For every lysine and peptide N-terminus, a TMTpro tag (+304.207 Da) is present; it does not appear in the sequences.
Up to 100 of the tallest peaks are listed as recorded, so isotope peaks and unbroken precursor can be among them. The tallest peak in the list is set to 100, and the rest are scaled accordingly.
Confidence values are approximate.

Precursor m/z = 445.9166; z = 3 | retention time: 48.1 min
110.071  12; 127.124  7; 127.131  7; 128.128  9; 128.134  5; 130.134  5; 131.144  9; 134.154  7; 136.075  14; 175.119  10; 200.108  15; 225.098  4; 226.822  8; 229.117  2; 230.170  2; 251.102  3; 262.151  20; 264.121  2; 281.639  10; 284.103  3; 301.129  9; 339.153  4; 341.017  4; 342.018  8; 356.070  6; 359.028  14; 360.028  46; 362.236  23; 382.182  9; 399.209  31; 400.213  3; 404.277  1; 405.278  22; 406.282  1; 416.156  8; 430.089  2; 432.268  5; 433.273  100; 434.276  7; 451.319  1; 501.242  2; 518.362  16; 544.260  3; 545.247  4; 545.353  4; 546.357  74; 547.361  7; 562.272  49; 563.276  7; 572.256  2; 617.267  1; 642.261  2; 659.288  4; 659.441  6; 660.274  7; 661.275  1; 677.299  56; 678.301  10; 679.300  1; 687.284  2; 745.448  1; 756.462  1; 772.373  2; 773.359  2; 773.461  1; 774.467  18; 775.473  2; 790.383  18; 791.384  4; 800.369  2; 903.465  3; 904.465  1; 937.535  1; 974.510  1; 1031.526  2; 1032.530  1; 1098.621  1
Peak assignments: y1 +R 175.12, y2 +S 262.15, y3 +H 399.21, y3^2 200.11, y4 +Y 562.27, y4^2 281.64, y5 +D 677.30, y5^2 339.15, y6 +L 790.38, y7 +L 903.47, y8 +A 974.51, b1 +G 362.24, b2 +A 433.27, b3 +L 546.36, b4 +L 659.44, b5 +D 774.47, b6 +Y 937.54, y3-17 382.18, y4-18 544.26, y4-17 545.25, y5-18 659.29, y5-17 660.27, y6-18 772.37, y6-17 773.36, b5-18 756.46, a2 405.28, a3 518.36, internal HS 225.10, internal LD 229.12, internal YH 301.13, internal DYH 416.16, Imm-H 110.07, Imm-Y 136.08, reporter ion 127.12, reporter ion 127.13, reporter ion 128.13, reporter ion 128.13, reporter ion 130.13, reporter ion 131.14, reporter ion 134.15, y3+i 400.21, a2+i 406.28, b2+i 434.28, b3+i 547.36, y4+i 563.28, y5-17+i 661.28, y5+i 678.30, y5+2i 679.30, b5+i 775.47, y6+i 791.38, y7+i 904.47
Candidates:
  GALLDYHSR - 99%
Modifications: only the fixed ones
Elemental formula: C53[13C]7H95N15[15N]2O17
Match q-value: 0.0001

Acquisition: The protein sample was treated with trypsin for digestion. Which instrument? Orbitrap Fusion Lumos.